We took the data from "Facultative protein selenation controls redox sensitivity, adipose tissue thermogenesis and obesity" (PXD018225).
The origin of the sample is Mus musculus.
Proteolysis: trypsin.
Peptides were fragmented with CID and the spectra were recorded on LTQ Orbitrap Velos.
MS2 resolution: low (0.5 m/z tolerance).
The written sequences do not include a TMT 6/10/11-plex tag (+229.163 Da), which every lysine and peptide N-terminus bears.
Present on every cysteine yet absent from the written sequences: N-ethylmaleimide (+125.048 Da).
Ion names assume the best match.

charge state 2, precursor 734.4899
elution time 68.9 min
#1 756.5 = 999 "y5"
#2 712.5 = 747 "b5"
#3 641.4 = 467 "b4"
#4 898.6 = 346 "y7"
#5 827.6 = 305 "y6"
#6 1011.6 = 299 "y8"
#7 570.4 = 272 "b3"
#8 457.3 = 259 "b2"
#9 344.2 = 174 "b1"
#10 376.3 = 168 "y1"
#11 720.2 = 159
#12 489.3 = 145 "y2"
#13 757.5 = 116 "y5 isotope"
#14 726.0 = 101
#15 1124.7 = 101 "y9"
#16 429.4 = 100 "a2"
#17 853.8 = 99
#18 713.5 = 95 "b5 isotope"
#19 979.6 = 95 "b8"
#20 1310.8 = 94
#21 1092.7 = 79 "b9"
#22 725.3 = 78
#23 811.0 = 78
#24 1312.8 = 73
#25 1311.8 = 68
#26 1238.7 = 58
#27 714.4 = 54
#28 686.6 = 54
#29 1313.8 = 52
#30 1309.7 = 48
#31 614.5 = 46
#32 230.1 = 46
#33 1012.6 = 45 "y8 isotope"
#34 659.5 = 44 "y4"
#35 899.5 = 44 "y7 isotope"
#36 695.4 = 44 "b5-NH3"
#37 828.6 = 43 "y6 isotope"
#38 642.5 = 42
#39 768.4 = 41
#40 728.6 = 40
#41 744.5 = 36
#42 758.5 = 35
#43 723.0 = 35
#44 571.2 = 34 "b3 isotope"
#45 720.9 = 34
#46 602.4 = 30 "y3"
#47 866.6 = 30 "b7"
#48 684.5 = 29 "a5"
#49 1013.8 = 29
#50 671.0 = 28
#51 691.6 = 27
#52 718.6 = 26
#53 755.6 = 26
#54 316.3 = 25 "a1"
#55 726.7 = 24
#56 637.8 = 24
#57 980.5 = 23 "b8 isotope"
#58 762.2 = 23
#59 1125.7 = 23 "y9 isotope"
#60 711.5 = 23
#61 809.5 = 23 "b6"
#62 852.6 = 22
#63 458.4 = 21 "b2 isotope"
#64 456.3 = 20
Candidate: NILAAPGILK [0.99]
Modifications: only the fixed ones
Calculated mass: 1466.9590 Da
Mass error: +4.2 ppm
Explained intensity: 76%
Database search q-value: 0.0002
Protein's organism: Mus musculus
Observed mass: 1466.965 Da
Residues whose order the peaks leave open: none